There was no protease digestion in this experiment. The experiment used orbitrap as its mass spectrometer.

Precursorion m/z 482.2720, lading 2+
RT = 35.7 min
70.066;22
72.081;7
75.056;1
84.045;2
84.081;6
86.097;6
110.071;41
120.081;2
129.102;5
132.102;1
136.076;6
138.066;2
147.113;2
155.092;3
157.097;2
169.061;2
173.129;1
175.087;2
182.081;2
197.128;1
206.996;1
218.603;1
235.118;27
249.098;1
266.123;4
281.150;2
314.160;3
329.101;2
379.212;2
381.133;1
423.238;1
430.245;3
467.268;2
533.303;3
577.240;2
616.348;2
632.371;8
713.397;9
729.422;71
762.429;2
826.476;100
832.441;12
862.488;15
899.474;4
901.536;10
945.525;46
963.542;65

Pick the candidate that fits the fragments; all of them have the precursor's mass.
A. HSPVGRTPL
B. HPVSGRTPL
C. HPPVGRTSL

C, i.e. HPPVGRTSL.

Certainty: confident, 99%
Marked peaks: 70.066: P immonium | 72.081: V immonium | 86.097: L/I immonium | 110.071: H immonium | 129.102: internal VG-CO | 132.102: y1+ | 157.097: internal VG | 197.128: internal PV | 235.118: b2+ | 314.160: b3-H2O+ | 533.303: y5+ | 632.371: y6+ | 729.422: y7+ | 826.476: y8+ | 832.441: b8+ | 963.542: parent+